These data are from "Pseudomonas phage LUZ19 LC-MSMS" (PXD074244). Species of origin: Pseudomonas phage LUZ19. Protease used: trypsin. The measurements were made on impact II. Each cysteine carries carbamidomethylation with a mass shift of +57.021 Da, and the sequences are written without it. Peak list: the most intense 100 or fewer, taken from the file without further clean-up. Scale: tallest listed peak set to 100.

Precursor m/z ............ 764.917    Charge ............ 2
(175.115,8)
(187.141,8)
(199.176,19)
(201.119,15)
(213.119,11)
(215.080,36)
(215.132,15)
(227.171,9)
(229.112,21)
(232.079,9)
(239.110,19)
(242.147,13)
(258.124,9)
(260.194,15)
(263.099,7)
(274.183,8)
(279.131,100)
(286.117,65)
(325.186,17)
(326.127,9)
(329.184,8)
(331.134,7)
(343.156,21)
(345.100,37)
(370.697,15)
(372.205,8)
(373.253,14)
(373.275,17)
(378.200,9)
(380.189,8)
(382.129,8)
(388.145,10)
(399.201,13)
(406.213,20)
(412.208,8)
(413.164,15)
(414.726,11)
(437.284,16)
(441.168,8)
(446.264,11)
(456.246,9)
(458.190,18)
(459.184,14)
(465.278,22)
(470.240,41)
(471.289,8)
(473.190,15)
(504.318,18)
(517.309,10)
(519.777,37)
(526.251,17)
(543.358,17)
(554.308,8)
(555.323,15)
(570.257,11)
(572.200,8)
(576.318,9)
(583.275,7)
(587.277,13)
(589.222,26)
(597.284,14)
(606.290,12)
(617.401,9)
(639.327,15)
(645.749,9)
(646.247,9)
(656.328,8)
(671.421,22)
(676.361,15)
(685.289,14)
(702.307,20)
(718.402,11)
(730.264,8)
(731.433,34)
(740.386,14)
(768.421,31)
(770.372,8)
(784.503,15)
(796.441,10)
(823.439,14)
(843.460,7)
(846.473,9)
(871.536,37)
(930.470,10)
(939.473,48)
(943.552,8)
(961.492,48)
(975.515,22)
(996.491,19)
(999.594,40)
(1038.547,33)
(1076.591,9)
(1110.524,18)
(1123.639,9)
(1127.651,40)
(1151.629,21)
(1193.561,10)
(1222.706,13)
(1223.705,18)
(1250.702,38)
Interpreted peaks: 279.131 y2, 370.697 b7++, 378.200 y3, 406.213 b8++, 470.240 b9++, 519.777 b10++, 554.308 b6, 576.318 b11++, 718.402 y6, 740.386 b7, 939.473 b9, 975.515 y8, 1038.547 b10, 1123.639 a11, 1151.629 b11, 1222.706 a12, 1223.705 a12 isotope, 1250.702 b12
Hits:
1) RPGATAWAQVIVPY: confident
Chemical formula: C72H109N19O18 | Calculated monoisotopic mass: 1527.8198 Da | Backbone bonds with an ion: 7 of 13 | Species: Pseudomonas phage | Termini: one end was not made by the enzyme